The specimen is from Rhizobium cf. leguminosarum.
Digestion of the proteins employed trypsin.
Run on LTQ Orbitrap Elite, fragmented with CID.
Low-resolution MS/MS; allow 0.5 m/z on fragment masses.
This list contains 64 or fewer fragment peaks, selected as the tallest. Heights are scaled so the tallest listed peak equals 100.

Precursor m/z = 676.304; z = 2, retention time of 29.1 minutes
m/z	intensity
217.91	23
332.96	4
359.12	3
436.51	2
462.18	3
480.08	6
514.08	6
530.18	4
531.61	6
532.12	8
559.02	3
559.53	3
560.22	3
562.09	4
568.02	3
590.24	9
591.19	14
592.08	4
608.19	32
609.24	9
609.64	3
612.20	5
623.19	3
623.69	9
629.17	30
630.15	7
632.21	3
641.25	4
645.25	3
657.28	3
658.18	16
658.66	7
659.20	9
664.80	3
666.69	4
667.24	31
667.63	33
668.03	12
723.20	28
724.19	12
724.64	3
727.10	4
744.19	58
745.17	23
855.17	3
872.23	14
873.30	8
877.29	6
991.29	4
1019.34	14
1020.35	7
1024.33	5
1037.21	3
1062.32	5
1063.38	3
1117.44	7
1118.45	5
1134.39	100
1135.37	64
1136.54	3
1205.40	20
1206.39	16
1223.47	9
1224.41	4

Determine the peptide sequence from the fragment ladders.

The precursor sits at m/z 676.304 with charge 2+, so the neutral mass is 1350.593 Da.

y series, reading in from the C-terminus, initial value water plus a proton (19.018):
y2 217.91: +198.89 = possibly A + K/Q
y3 332.96: +115.05 = D
y4 480.08: +147.12 = F
y5 608.19: +128.11 = K/Q
y6 723.20: +115.01 = D
y8 1024.33: +301.13 = possibly D + W
Delta (MH+ - last y): 327.27 = a gap (residues unknown)

In the b series, reading runs from the N-terminus and begins at a proton (1.007):
b(n) 514.08: +513.07 = a gap (residues unknown)
b(n) 629.17: +115.09 = D
b(n) 744.19: +115.02 = D
b(n) 872.23: +128.04 = K/Q
b(n) 1019.34: +147.11 = F
b(n) 1134.39: +115.05 = D
b(n) 1205.40: +71.01 = A
Difference between MH+ less water and the last b ion: 128.19 = K/Q

Between the cleavages of b 514.08 and y 1024.33, by the precursor mass: 185.80 = W

Reading, N- to C-terminus: (327.27 Da)WDD(K/Q)FDA(K/Q) (unresolved stretches are given as masses).

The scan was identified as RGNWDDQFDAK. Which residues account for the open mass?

327.27: RGN, 327.166 by calculation
Whole peptide: calculated 1350.595 Da, measured 1350.593.

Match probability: 99%
Annotation: 217.91 -> y2, 332.96 -> y3, 462.18 -> y4-H2O, 480.08 -> y4, 514.08 -> b4, 590.24 -> y5-H2O, 591.19 -> y5-NH3, 592.08 -> y5-NH3 M+1, 608.19 -> y5, 609.24 -> y5 M+1, 612.20 -> b5-NH3, 629.17 -> b5, 630.15 -> b5 M+1, 667.63 -> precursor-H2O^2, 723.20 -> y6, 724.19 -> y6 M+1, 727.10 -> b6-NH3, 744.19 -> b6, 745.17 -> b6 M+1, 855.17 -> b7-NH3, 872.23 -> b7, 873.30 -> b7 M+1, 991.29 -> a8, 1019.34 -> b8, 1020.35 -> b8 M+1, 1024.33 -> y8, 1117.44 -> b9-NH3, 1118.45 -> b9-NH3 M+1, 1134.39 -> b9, 1135.37 -> b9 M+1, 1205.40 -> b10, 1206.39 -> b10 M+1